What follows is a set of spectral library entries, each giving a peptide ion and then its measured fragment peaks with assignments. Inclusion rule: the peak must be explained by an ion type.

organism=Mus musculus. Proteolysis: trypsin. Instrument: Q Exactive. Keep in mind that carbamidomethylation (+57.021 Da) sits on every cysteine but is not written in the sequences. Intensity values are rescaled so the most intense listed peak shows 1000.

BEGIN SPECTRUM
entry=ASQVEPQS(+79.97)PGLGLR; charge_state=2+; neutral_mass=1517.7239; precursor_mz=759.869
m/z;INTENSITY;ion
141.066;55;b2-H2O
175.119;127;y1
198.087;58;int SQ-H2O
200.139;52;int QV-CO
211.108;52;int VE-H2O
216.097;118;int SQ
226.118;76;int PQ
228.134;102;int QV
229.118;77;int VE
268.165;23;int PGL
269.125;210;b3-H2O
287.135;319;b3
288.203;23;y2
345.224;191;y3
358.208;62;a4
369.178;29;b4-NH3
386.204;151;b4
393.118;25;int PQS(+79.97)
458.312;49;y4
502.751;48;y9++
612.383;646;y6
681.404;92;y7-H3PO4
779.376;28;y7
809.457;27;y8-H3PO4
906.515;1000;y9-H3PO4
1004.491;252;y9
1035.552;178;y10-H3PO4
1115.527;47;y10-H2O
1134.621;91;y11-H3PO4
END SPECTRUM
How sure: 99%

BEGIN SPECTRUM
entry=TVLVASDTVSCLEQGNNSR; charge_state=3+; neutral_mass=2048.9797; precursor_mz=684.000
m/z;INTENSITY;ion
133.043;85;immonium C(cam)
159.113;185;int VS-CO
173.128;1000;a2
175.119;118;y1
185.165;170;int VL-CO
187.107;25;int VS
201.123;705;b2
213.159;119;int VL
215.139;32;int LE-CO
217.081;27;int DT
243.133;57;int LE
248.071;78;int SC
262.151;113;y2
286.105;31;int SDT-H2O
304.113;36;int SDT
314.207;352;b3
375.151;60;int ASDT
376.194;34;y3
395.266;30;b4-H2O
413.275;108;b4
428.212;29;int LEQG
466.303;37;b5-H2O
484.316;33;b5
490.235;77;y4
547.258;574;y5
657.310;29;y6-H2O
658.288;135;y6-NH3
668.366;26;b7-H2O
675.317;478;y6
686.371;34;b7
786.347;64;y7-H2O
804.357;523;y7
868.478;26;b9-H2O
900.416;32;y8-NH3
917.440;208;y8
1077.472;123;y9
1146.494;31;y10-H2O
1147.481;69;y10-NH3
1164.505;307;y10
1263.562;27;y11
END SPECTRUM
How sure: 99%

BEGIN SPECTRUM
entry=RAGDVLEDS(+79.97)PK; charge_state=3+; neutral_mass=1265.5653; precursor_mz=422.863
m/z;INTENSITY;ion
129.102;124;y1-H2O
130.087;29;y1-NH3
244.166;226;y2
313.185;50;y3-H3PO4
383.168;34;b4-NH3
400.193;1000;b4
428.212;154;y4-H3PO4
499.261;394;b5
557.252;52;y5-H3PO4
637.222;114;y5-H2O
END SPECTRUM
How sure: 99%